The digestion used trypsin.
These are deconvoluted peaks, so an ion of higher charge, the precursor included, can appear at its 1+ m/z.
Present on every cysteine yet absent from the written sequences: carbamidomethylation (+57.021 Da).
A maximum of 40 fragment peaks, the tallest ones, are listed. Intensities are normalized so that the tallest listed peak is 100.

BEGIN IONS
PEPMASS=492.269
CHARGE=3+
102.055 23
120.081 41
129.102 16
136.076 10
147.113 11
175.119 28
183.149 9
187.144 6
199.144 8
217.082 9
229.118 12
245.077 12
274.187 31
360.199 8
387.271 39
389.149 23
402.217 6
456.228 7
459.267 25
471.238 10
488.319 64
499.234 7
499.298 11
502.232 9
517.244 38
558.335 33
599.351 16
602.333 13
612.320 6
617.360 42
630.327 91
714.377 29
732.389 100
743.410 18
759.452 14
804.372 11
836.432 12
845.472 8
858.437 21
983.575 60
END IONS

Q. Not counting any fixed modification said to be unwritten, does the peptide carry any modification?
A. No reportable modification.

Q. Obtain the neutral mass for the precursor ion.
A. Applying (m/z − 1.00728) × 3 yields 1473.785 Da.

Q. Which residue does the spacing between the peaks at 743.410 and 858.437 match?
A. A difference of 115.027 is observed; it matches aspartate (D), residue mass 115.027.

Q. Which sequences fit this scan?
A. KLCDLLDETIVR
How sure: 99%
Could also be: none in contention

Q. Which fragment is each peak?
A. 175.119 y1, 274.187 y2, 387.271 y3, 488.319 y4, 617.360 y5, 732.389 y6, 845.472 y7, 402.217 b3, 517.244 b4, 630.327 b5, 743.410 b6, 858.437 b7, 599.351 y5-H2O, 714.377 y6-H2O, 499.234 b4-H2O, 612.320 b5-H2O, 602.333 a5, 217.082 int(DE-CO), 229.118 int(DL), 245.077 int(DE), 389.149 int(LCD), 502.232 int(LCDL), 102.055 E immonium

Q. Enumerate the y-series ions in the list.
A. y1, y2, y3, y4, y5, y6 and y7.

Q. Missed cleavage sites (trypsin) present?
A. 1, located after K1.

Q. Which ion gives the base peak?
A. You are looking at y6 at m/z 732.389, which corresponds to the last 6 residues (DETIVR), charge 1+.